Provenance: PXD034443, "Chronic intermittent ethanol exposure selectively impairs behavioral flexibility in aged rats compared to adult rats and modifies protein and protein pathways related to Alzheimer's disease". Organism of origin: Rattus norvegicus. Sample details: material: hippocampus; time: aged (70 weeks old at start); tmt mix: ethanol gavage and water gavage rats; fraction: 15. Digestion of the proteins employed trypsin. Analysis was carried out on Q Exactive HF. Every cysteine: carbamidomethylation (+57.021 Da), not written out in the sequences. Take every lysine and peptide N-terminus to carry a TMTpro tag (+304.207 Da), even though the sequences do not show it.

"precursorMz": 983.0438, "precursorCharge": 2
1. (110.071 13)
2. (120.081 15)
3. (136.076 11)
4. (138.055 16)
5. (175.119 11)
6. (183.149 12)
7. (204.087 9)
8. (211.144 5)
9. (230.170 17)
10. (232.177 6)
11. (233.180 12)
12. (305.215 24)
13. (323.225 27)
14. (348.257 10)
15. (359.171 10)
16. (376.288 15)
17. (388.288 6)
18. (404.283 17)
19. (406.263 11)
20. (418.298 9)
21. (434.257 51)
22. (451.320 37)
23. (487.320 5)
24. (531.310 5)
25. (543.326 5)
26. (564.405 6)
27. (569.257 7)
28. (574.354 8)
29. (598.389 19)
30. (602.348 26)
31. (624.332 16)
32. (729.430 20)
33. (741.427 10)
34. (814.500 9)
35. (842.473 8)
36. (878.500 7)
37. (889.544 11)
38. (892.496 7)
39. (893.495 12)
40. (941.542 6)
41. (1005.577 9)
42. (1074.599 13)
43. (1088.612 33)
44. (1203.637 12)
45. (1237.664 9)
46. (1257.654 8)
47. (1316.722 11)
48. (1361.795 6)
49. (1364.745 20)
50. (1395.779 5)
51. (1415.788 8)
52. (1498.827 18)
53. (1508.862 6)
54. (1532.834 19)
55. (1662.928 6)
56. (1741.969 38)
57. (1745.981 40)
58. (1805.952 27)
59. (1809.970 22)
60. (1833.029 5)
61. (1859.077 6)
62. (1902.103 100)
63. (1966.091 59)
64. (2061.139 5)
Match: EPAPFNLYMFK [very high, 99%]
Modified residues: only the fixed ones; Formula: C82[13C]14H143N15[15N]4O22S; Calculated mass: 1964.0727 Da; Cleavages seen: 8 of 10; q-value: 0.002; From protein: Teneurin-2 (Tenm2, Q9R1K2); Location: 2451-2461; Organism: Rattus norvegicus
Peak identities:
ion	m/z
imm. F	120.081
imm. Y	136.076
cleaved tag	305.215
internal PFN	359.171
a1+	406.263
b1+	434.257
y1+	451.320
b2+	531.310
a3+	574.354
y2+	598.389
b3+	602.348
y3+	729.430
y4+	892.496
y5+	1005.577